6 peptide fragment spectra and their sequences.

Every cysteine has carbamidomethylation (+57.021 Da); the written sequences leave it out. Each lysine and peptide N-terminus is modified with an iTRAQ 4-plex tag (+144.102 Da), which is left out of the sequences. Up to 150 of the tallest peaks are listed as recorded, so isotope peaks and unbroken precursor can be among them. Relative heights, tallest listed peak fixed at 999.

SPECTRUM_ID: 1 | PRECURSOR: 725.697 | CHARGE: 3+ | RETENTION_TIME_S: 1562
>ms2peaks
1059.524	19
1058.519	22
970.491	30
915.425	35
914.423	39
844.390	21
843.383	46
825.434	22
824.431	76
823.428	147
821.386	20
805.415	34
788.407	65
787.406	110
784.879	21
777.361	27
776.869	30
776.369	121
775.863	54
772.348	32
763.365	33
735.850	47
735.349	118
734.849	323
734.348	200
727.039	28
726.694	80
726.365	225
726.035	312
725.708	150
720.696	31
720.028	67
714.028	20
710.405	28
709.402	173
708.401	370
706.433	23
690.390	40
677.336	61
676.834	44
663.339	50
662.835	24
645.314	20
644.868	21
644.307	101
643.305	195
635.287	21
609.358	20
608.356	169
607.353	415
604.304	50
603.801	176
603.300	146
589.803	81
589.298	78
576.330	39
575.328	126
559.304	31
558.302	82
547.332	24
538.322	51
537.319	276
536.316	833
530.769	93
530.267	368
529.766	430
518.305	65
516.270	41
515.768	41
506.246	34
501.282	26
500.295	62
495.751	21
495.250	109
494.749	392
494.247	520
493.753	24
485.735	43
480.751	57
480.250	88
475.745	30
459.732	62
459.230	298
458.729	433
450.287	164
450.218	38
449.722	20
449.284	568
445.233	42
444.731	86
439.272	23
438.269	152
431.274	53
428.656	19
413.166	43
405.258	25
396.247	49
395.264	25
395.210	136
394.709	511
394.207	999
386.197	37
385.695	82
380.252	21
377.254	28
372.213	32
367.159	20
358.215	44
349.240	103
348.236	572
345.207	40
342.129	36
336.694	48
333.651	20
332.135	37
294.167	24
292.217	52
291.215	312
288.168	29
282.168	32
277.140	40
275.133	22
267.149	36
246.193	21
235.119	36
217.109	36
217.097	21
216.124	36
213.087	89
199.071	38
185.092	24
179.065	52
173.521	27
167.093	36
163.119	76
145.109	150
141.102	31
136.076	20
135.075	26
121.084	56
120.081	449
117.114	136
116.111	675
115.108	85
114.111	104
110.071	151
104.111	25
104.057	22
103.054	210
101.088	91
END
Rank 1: HRHPDEAAFFDTASTGK (very high, 99%)
Chemical formula: C90[13C]6H143N27[15N]2O29; Explained intensity: 79%
Explained peaks: immonium H at 110.07, reporter ion at 114.11, reporter ion at 115.11, reporter ion at 116.11, reporter ion at 117.11, immonium F at 120.08, immonium F 13C at 121.08, tag ion at 145.11, PD-CO internal at 185.09, PD internal at 213.09, HP internal at 235.12, b1 at 282.17, b3++ at 288.17, y1 at 291.22, y1 13C at 292.22, RH internal at 294.17, b4++ at 336.69, PDE internal at 342.13, y2 at 348.24, y2 13C at 349.24, b5-NH3++ at 385.70, b5-NH3++ 13C at 386.20, b5++ at 394.21, b5++ 13C at 394.71, b5++ 13C2 at 395.21, PDEA internal at 413.17, y3-H2O at 431.27, b2 at 438.27, b2 13C at 439.27, y3 at 449.28, b6-H2O++ at 449.72, b6-NH3++ at 450.22, y3 13C at 450.29, b6++ at 458.73, b6++ 13C at 459.23, b6++ 13C2 at 459.73, b7-NH3++ at 485.74, b7++ at 494.25, b7++ 13C at 494.75, b7++ 13C2 at 495.25, b7++ 13C3 at 495.75, RHPD internal at 506.25, y4-H2O at 518.31, b8++ at 529.77, b8++ 13C at 530.27, b8++ 13C2 at 530.77, y4 at 536.32, y4 13C at 537.32, y4 13C2 at 538.32, a3 at 547.33, b3-NH3 at 558.30, b3-NH3 13C at 559.30, b3 at 575.33, b3 13C at 576.33, b9++ at 603.30, b9++ 13C at 603.80, b9++ 13C2 at 604.30, y5 at 607.35, y5 13C at 608.36, y5 13C2 at 609.36, b10++ at 676.83, b10++ 13C at 677.34, y6-H2O at 690.39, y6 at 708.40, y6 13C at 709.40, y6 13C2 at 710.41, p-NH3+++ at 720.03, b11++ at 734.35, b11++ 13C at 734.85, b11++ 13C2 at 735.35, b11++ 13C3 at 735.85, b12-H2O++ at 775.86, b12++ at 784.88, b5 at 787.41, b5 13C at 788.41, y7-H2O at 805.42, y7 at 823.43, y7 13C at 824.43, y7 13C2 at 825.43, b15++ at 914.42, y8 at 970.49, b8 at 1058.52, b8 13C at 1059.52

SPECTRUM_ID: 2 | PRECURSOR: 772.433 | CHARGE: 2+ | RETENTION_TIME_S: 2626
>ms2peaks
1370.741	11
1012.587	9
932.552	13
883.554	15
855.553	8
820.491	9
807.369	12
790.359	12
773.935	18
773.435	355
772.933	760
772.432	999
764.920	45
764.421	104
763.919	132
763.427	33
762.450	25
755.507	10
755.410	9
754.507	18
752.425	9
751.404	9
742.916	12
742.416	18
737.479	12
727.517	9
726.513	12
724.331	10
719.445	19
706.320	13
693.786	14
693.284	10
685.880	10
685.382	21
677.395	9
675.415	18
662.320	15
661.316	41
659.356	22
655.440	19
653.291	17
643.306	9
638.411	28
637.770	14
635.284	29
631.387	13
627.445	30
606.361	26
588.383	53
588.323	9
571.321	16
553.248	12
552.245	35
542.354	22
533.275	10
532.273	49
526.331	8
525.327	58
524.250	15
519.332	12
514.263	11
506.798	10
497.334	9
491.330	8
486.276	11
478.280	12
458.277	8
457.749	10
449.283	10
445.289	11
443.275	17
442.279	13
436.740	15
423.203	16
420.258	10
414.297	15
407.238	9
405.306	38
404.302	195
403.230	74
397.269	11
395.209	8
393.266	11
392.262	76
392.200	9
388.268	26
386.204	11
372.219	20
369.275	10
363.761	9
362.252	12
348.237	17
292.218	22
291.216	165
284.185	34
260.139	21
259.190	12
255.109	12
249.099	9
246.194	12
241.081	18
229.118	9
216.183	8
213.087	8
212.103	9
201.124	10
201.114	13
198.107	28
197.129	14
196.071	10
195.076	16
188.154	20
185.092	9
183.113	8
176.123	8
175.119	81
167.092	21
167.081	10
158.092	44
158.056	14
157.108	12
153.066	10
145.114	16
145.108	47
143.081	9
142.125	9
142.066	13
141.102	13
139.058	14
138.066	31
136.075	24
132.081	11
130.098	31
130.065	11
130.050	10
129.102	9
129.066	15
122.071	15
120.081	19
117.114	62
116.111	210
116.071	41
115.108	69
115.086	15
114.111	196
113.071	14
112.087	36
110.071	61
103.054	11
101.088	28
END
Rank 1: RIQLVEEELDR (very high, 99%)
Chemical formula: C63[13C]3H114N19[15N]O22; Explained intensity: 66%
Explained peaks: immonium R-NH3 at 112.09, reporter ion at 114.11, reporter ion at 115.11, reporter ion at 116.11, reporter ion at 117.11, tag ion at 145.11, y1-H2O at 157.11, y1-NH3 at 158.09, y1 at 175.12, y1 13C at 176.12, y3-NH3 at 386.20, b2-NH3 at 397.27, y3 at 403.23, b2 at 414.30, b6++ at 442.28, b7++ at 506.80, y4-H2O at 514.26, b3-NH3 at 525.33, b3-NH3 13C at 526.33, y4 at 532.27, y4 13C at 533.28, b3 at 542.35, b8++ at 571.32, a4 at 627.45, b4-NH3 at 638.41, y5-H2O at 643.31, b4 at 655.44, y5 at 661.32, y5 13C at 662.32, b10++ at 685.38, b10++ 13C at 685.88, a5 at 726.51, a5 13C at 727.52, b5-NH3 at 737.48, b5 at 754.51, b5 13C at 755.51, p-H2O++ at 763.43, p-NH3++ at 763.92, p-NH3++ 13C at 764.42, p-NH3++ 13C2 at 764.92, p++ at 772.43, p++ 13C at 772.93, p++ 13C2 at 773.44, p++ 13C3 at 773.94, y6 at 790.36, a6 at 855.55, b6 at 883.55, b7 at 1012.59

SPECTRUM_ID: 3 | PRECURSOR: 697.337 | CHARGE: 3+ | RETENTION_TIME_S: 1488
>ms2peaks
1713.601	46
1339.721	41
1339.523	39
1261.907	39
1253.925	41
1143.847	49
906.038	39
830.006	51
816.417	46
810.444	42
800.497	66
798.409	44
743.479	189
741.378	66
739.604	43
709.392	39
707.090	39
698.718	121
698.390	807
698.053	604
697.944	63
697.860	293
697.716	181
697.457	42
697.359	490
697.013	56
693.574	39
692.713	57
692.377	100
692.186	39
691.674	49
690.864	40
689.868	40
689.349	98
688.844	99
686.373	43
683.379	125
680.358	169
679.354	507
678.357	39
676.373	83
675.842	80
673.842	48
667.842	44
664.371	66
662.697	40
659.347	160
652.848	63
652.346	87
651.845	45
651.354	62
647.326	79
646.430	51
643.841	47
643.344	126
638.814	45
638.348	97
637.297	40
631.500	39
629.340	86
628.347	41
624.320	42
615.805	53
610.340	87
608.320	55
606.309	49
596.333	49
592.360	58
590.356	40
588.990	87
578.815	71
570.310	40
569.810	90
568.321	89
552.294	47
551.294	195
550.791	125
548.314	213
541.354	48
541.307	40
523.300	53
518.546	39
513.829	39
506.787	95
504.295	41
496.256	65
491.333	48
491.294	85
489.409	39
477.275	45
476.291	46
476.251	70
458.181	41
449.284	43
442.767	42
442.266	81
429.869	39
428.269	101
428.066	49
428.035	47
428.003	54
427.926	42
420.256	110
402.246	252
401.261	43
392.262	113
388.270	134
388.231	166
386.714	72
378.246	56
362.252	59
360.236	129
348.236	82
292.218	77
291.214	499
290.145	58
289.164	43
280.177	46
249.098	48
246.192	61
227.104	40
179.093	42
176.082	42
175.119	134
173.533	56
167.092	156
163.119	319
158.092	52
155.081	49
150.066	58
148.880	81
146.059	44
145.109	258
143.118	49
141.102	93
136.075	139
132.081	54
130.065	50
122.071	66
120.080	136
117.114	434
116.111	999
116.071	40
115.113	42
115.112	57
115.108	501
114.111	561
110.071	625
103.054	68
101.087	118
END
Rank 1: SGVYQHVTGEM(+15.99)MGGHAIR (high, 85%); SGVYQHVTGEMM(+15.99)GGHAIR (very low, 5%)
The peaks do not settle the modification site.
Chemical formula: C85[13C]3H140N27[15N]O27S2; Explained intensity: 33%
Explained peaks for the leading candidate: immonium H at 110.07, reporter ion at 114.11, reporter ion at 115.11, reporter ion at 115.11, reporter ion at 115.11, reporter ion at 116.11, reporter ion at 117.11, immonium Y at 136.08, tag ion at 145.11, y1-NH3 at 158.09, y1 at 175.12, b2 at 289.16, a3 at 360.24, b3 at 388.23, a4 at 523.30, b4 at 551.29, b4 13C at 552.29, y6 at 610.34, a5 at 651.35, b5 at 679.35, b5 13C at 680.36, y7 at 741.38, b6-H2O at 798.41, b6 at 816.42

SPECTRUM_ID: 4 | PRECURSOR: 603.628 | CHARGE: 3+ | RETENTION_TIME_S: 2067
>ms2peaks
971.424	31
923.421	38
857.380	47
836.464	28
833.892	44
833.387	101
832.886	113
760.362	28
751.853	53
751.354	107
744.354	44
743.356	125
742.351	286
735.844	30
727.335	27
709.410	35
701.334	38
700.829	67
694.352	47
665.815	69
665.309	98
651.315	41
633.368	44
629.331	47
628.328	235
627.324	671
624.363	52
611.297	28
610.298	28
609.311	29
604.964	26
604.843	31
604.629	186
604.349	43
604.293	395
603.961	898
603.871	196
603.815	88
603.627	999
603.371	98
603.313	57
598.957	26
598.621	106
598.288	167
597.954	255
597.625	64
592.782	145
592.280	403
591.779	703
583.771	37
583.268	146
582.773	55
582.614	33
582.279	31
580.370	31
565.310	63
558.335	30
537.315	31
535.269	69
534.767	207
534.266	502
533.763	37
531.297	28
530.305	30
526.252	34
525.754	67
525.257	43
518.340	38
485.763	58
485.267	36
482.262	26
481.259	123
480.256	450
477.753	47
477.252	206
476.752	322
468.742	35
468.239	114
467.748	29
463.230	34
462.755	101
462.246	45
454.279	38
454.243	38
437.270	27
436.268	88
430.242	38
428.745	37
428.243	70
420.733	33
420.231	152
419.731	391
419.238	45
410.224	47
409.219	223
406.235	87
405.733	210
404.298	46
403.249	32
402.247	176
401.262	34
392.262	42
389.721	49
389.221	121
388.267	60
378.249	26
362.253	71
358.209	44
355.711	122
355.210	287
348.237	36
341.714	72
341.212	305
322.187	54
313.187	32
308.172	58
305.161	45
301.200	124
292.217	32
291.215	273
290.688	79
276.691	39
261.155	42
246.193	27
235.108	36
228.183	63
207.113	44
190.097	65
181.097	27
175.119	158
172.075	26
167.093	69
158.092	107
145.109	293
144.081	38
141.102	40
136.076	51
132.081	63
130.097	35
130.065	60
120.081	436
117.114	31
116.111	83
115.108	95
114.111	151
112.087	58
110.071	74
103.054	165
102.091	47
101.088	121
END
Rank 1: YKEENDDFASFR (very high, 99%)
Chemical formula: C75[13C]6H117N19[15N]2O26; Explained intensity: 72%
Explained peaks: immonium R-NH3 at 112.09, reporter ion at 114.11, reporter ion at 115.11, reporter ion at 116.11, reporter ion at 117.11, immonium F at 120.08, immonium Y at 136.08, tag ion at 145.11, y1-NH3 at 158.09, y1 at 175.12, SF-CO internal at 207.11, SF internal at 235.11, b2++ at 290.69, y2-NH3 at 305.16, b1 at 308.17, y2 at 322.19, b3++ at 355.21, b3++ 13C at 355.71, KE internal at 402.25, KE internal 13C at 403.25, y3 at 409.22, y3 13C at 410.22, b4++ at 419.73, b4++ 13C at 420.23, b4++ 13C2 at 420.73, y4-H2O at 462.25, y4-NH3 at 463.23, b5-H2O++ at 467.75, b5-NH3++ at 468.24, b5-NH3++ 13C at 468.74, b5++ at 476.75, b5++ 13C at 477.25, b5++ 13C2 at 477.75, y4 at 480.26, y4 13C at 481.26, y4 13C2 at 482.26, b6-H2O++ at 525.26, b6-NH3++ at 525.75, b6-NH3++ 13C at 526.25, b6++ at 534.27, b6++ 13C at 534.77, b6++ 13C2 at 535.27, b2 at 580.37, b7-H2O++ at 582.77, b7-NH3++ at 583.27, b7-NH3++ 13C at 583.77, b7++ at 591.78, b7++ 13C at 592.28, b7++ 13C2 at 592.78, p-H2O+++ at 597.63, p-NH3+++ at 597.95, p-NH3+++ 13C at 598.29, p-NH3+++ 13C2 at 598.62, p-NH3+++ 13C3 at 598.96, p+++ at 603.63, p+++ 13C at 603.96, p+++ 13C2 at 604.29, p+++ 13C3 at 604.63, y5-H2O at 609.31, y5-NH3 at 610.30, y5 at 627.32, y5 13C at 628.33, y5 13C2 at 629.33, b8++ at 665.31, b8++ 13C at 665.82, b9++ at 700.83, b9++ 13C at 701.33, b3 at 709.41, y6 at 742.35, y6 13C at 743.36, y6 13C2 at 744.35, y11++ at 751.35, y11++ 13C at 751.85, y7 at 857.38, y8 at 971.42

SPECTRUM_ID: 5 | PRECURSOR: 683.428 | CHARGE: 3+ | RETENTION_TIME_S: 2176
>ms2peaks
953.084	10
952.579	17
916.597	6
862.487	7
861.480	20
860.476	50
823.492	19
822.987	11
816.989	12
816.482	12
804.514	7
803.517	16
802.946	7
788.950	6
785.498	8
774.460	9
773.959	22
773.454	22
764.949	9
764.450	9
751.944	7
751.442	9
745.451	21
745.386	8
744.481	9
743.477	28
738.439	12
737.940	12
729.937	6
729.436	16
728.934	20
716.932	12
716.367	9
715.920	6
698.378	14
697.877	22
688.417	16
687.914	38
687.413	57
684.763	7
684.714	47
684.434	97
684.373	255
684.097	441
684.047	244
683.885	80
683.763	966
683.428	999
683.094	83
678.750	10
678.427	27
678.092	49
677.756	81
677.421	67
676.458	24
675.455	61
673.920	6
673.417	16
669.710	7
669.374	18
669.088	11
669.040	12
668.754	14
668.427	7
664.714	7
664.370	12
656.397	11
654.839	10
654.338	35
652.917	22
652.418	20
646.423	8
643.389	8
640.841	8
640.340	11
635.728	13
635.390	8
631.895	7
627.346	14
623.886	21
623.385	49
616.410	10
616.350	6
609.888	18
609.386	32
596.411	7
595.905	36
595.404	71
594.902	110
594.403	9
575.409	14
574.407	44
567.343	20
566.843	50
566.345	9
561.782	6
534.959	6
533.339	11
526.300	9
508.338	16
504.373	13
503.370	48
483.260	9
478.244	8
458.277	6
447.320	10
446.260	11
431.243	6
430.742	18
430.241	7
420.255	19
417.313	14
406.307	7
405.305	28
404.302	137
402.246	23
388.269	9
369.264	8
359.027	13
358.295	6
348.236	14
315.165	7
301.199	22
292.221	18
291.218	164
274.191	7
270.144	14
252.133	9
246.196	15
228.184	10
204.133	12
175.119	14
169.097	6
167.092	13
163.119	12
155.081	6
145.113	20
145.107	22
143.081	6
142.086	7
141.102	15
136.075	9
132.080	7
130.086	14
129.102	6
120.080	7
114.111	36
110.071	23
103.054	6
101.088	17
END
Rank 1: KAQEDKLQTAVLK (very high, 99%)
Chemical formula: C80[13C]12H162N22[15N]4O25; Explained intensity: 71%
Explained peaks: reporter ion at 114.11, y1-NH3 at 274.19, y1 at 291.22, y1 13C at 292.22, y2 at 404.30, y2 13C at 405.31, y2 13C2 at 406.31, b1 at 417.31, b5++ at 430.74, b5++ 13C at 431.24, y3 at 503.37, y3 13C at 504.37, b6++ at 566.84, b6++ 13C at 567.34, y4 at 574.41, y4 13C at 575.41, y8++ at 594.90, y8++ 13C at 595.40, y8++ 13C2 at 595.91, y8++ 13C3 at 596.41, b3 at 616.41, b7++ at 623.39, b7++ 13C at 623.89, y9++ at 652.42, y9++ 13C at 652.92, y5 at 675.46, y5 13C at 676.46, p-H2O+++ at 677.42, p-H2O+++ 13C at 677.76, p-H2O+++ 13C2 at 678.09, p-H2O+++ 13C3 at 678.43, p+++ at 683.43, p+++ 13C at 683.76, p+++ 13C2 at 684.10, p+++ 13C3 at 684.43, b8++ at 687.41, b8++ 13C at 687.91, b8++ 13C2 at 688.42, y10++ at 716.93, b9-H2O++ at 728.93, b9-H2O++ 13C at 729.44, b9-H2O++ 13C2 at 729.94, b9++ at 737.94, b9++ 13C at 738.44, b4 at 745.45, b10-H2O++ at 764.45, b10-NH3++ at 764.95, b10++ at 773.45, b10++ 13C at 773.96, b10++ 13C2 at 774.46, y6-H2O at 785.50, y6 at 803.52, y6 13C at 804.51, y12++ at 816.48, y12++ 13C at 816.99, b11++ at 822.99, b11++ 13C at 823.49, b5 at 860.48, b5 13C at 861.48, b5 13C2 at 862.49, y7 at 916.60

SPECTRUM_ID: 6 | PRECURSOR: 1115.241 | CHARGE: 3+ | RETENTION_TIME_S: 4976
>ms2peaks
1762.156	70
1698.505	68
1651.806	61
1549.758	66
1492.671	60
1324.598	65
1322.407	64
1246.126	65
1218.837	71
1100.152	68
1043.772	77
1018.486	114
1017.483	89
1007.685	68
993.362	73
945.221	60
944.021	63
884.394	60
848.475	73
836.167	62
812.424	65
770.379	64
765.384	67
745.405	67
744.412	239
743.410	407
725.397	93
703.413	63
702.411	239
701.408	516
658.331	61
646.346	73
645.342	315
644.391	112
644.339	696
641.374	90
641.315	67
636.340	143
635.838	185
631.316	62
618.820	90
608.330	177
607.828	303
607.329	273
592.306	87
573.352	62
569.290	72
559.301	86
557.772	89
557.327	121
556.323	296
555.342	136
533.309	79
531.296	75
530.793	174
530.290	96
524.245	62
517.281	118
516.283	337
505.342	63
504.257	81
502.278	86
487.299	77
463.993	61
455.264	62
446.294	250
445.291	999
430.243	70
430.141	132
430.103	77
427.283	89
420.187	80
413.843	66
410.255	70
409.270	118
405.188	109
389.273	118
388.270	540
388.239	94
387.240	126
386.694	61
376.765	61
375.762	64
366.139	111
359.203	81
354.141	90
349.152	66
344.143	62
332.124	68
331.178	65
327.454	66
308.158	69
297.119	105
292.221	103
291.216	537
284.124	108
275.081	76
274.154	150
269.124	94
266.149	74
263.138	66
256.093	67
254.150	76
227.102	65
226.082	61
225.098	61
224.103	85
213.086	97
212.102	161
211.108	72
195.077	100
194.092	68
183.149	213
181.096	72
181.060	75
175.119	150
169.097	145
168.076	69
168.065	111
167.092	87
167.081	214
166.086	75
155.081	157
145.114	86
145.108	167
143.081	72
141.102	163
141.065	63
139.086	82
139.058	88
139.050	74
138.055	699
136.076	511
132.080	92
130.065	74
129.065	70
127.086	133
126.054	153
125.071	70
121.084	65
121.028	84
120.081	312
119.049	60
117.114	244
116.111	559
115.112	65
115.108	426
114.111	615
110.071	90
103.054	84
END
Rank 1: ELEQVCNPIISGLYQGAGGPGPGGFGAQGPK (very high, 99%)
Chemical formula: C142[13C]6H231N39[15N]2O45S; Explained intensity: 58%
Explained peaks: reporter ion at 114.11, reporter ion at 115.11, reporter ion at 115.11, reporter ion at 116.11, reporter ion at 117.11, immonium F at 120.08, immonium F 13C at 121.08, GP-CO internal at 127.09, GA internal at 129.07, immonium Y at 136.08, tag ion at 145.11, GP internal at 155.08, NP internal at 212.10, GGPG internal at 269.12, b1 at 274.15, CN internal at 275.08, y1 at 291.22, y1 13C at 292.22, YQG internal at 349.15, b2 at 387.24, y2 at 388.27, y2 13C at 389.27, YQGA internal at 420.19, y3-H2O at 427.28, y3 at 445.29, y3 13C at 446.29, b3 at 516.28, b3 13C at 517.28, y10++ at 530.29, y4-H2O at 555.34, y4-NH3 at 556.32, y4-NH3 13C at 557.33, y4 at 573.35, y12++ at 607.33, y12++ 13C at 607.83, y12++ 13C2 at 608.33, y13++ at 635.84, y13++ 13C at 636.34, b4 at 644.34, y5 at 644.39, b4 13C at 645.34, b4 13C2 at 646.35, y6 at 701.41, y6 13C at 702.41, y6 13C2 at 703.41, b5-H2O at 725.40, b5 at 743.41, b5 13C at 744.41, y7 at 848.48, b7 at 1017.48, b7 13C at 1018.49

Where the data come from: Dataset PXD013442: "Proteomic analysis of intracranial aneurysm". The sample was obtained from Homo sapiens. The study examines the proteomic basis of intracranial aneurysm formation, rupture and subsequent cerebral vasospasm. Pooled brain vessel tissue and serum from three patient subgroups with intracranial aneurysm and a control group without cerebrovascular disorder were compared by iTRAQ labelling, with each run holding all four groups. Experimental condition: material: brain vessel tissue; groups in itraq mix: control and three intracranial aneurysm subgroups (pooled). Peptides were generated by digestion with trypsin. Fragmentation: HCD; instrument: LTQ Orbitrap.